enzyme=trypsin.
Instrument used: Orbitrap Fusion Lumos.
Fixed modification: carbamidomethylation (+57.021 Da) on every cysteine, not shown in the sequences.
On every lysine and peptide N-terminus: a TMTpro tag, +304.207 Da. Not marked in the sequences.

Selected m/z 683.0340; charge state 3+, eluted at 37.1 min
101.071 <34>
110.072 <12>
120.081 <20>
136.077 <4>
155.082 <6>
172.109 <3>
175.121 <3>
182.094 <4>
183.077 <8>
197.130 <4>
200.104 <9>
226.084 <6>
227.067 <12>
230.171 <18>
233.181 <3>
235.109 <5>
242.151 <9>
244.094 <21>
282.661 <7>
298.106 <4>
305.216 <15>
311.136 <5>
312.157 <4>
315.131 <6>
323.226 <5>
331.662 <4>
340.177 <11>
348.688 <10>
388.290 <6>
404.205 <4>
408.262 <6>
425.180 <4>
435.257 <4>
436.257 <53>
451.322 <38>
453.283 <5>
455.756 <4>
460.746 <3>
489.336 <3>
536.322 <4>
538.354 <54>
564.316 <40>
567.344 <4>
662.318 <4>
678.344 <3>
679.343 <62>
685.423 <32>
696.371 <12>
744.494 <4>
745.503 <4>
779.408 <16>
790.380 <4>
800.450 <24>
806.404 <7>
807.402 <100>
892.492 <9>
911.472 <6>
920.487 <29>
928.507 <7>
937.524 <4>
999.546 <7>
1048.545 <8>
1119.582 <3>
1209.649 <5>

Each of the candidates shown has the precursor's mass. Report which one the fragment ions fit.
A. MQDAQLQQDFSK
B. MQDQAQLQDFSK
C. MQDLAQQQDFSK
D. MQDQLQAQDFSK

Select D (MQDQLQAQDFSK). b and y ions matched to peaks: 10 for A, 11 for B, 10 for C and 13 for D.

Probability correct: 0.99
Peaks accounted for:
| m/z | ion |
|---|---|
| 101.071 | imm(Q) |
| 120.081 | imm(F) |
| 172.109 | int(QA-CO) |
| 200.104 | int(QA) |
| 235.109 | int(FS) |
| 242.151 | int(QL) |
| 244.094 | int(QD) |
| 305.216 | tag ion |
| 315.131 | int(AQD) |
| 408.262 | a1 |
| 436.257 | b1 |
| 451.322 | y1 |
| 455.756 | y5-H2O²⁺ |
| 536.322 | a2 |
| 538.354 | y2 |
| 564.316 | b2 |
| 662.318 | b3-NH3 |
| 679.343 | b3 |
| 685.423 | y3 |
| 779.408 | a4 |
| 790.380 | b4-NH3 |
| 800.450 | y4 |
| 807.402 | b4 |
| 892.492 | a5 |
| 920.487 | b5 |
| 928.507 | y5 |
| 999.546 | y6 |
| 1048.545 | b6 |
| 1119.582 | b7 |